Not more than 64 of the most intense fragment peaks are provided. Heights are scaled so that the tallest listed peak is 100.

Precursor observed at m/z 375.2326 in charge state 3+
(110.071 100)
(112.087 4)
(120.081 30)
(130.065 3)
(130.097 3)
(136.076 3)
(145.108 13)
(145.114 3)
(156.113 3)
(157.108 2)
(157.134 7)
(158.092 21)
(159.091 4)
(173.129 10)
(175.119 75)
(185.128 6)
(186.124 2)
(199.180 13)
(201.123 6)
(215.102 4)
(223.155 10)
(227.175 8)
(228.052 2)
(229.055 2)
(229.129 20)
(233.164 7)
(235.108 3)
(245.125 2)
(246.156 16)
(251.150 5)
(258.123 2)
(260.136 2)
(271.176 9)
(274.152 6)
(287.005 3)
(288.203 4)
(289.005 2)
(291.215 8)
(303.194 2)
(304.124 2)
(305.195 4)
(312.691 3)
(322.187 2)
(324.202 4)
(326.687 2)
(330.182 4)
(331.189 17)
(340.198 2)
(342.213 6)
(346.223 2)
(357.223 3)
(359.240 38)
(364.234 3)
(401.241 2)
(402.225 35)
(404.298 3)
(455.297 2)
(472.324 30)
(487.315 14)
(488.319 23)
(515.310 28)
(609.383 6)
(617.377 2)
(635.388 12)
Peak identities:
ion	m/z
H immonium	110.07
y1+	175.12
y3+	359.24
b2+	402.23
y4+	472.32
b3+	515.31
y1-NH3+	158.09
y2-NH3+	229.13
b1+	331.19
y2+	246.16
a3+	487.32
cleaved tag	145.11
internal IL-CO	199.18
internal LH-CO	223.16
internal IL	227.18
internal AL-CO	157.13
y3-NH3+	342.21
y5+	609.38
internal AL	185.13
internal LH	251.15
W immonium	159.09
y5++	305.20
R-NH3 immonium	112.09
internal LHI	364.23
y1-H2O+	157.11
b4++	326.69
internal ALH	322.19
a1+	303.19
y4-NH3+	455.30
Best hit: [+144.1021]-WALHILAR, near certain, 99%
Modifications: an iTRAQ 4-plex tag on the N-terminus; Chemical formula: C51[13C]3H86N15[15N]O10; Backbone bonds with an ion: 7 of 7; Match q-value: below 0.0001; From protein: Importin-7 (Ipo7, Q9EPL8); Position in protein: 263-270; Measured neutral mass: 1122.676 Da; Order not shown by the fragments: none

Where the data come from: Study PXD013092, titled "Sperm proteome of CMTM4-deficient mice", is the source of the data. Sample origin: Mus musculus. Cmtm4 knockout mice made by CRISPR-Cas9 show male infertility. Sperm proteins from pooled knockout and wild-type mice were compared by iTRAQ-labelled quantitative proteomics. The enzyme used for digestion was trypsin. The peptides were measured on Q Exactive.